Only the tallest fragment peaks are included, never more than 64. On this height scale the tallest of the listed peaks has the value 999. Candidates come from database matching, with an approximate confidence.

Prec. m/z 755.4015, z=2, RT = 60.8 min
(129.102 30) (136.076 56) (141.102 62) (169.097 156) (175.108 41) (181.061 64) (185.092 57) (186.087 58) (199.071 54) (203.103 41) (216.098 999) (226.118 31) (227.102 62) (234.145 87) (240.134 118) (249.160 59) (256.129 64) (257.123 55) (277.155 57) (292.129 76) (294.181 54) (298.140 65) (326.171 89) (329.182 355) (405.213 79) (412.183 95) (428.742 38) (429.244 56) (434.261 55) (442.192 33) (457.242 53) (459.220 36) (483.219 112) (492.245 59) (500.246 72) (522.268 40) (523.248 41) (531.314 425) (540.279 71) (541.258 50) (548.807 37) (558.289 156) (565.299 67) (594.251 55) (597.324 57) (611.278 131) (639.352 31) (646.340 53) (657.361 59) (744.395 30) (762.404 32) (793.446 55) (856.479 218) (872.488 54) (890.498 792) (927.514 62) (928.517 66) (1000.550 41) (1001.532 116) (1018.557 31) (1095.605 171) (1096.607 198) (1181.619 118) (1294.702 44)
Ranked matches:
- SQIYQPPVYTVSK, probability 99%
Modified residues: none; Calculated mass: 1508.7875 Da; Precursor mass error: +0.6 ppm; Bond coverage: 8 of 12; Source protein: MICOS complex subunit (A0A0F7SKQ0); Position in protein: 245-257; Observed mass: 1508.788 Da; Residues the ladder does not order: S1-Q2, P7-V8, T10-V11, S12-K13
Matched peaks:
(129.102 30)[y1-H2O] (136.076 56)[imm. Y] (141.102 62)[?] (169.097 156)[?] (175.108 41)[?] (181.061 64)[?] (185.092 57)[?] (186.087 58)[?] (199.071 54)[b2-NH3] (203.103 41)[?] (216.098 999)[b2] (226.118 31)[int. QP] (227.102 62)[?] (234.145 87)[y2] (240.134 118)[?] (249.160 59)[int. IY-CO] (256.129 64)[?] (257.123 55)[?] (277.155 57)[int. IY] (292.129 76)[int. YQ] (294.181 54)[int. PPV] (298.140 65)[?] (326.171 89)[?] (329.182 355)[b3] (405.213 79)[int. QIY] (412.183 95)[?] (428.742 38)[?] (429.244 56)[?] (434.261 55)[y4] (442.192 33)[?] (457.242 53)[int. PPVY] (459.220 36)[?] (483.219 112)[?] (492.245 59)[b4] (500.246 72)[?] (522.268 40)[?] (523.248 41)[?] (531.314 425)[?] (540.279 71)[?] (541.258 50)[?] (548.807 37)[?] (558.289 156)[int. PPVYT] (565.299 67)[?] (594.251 55)[?] (597.324 57)[y5] (611.278 131)[?] (639.352 31)[?] (646.340 53)[?] (657.361 59)[int. PPVYTV] (744.395 30)[?] (762.404 32)[?] (793.446 55)[y7] (856.479 218)[?] (872.488 54)[y8-H2O] (890.498 792)[y8] (927.514 62)[?] (928.517 66)[?] (1000.550 41)[y9-H2O] (1001.532 116)[y9-NH3] (1018.557 31)[y9] (1095.605 171)[?] (1096.607 198)[?] (1181.619 118)[y10] (1294.702 44)[y11]

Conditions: This one is from Phaffia rhodozyma. Experimental condition: strain: CBS 6938; material: cells; time: 12 h culture; extract: K-ε-GG ubiquitin remnant peptide enrichment. The sample was digested using trypsin. Mass spectrometer: Q Exactive HF-X. Fragmentation method: HCD.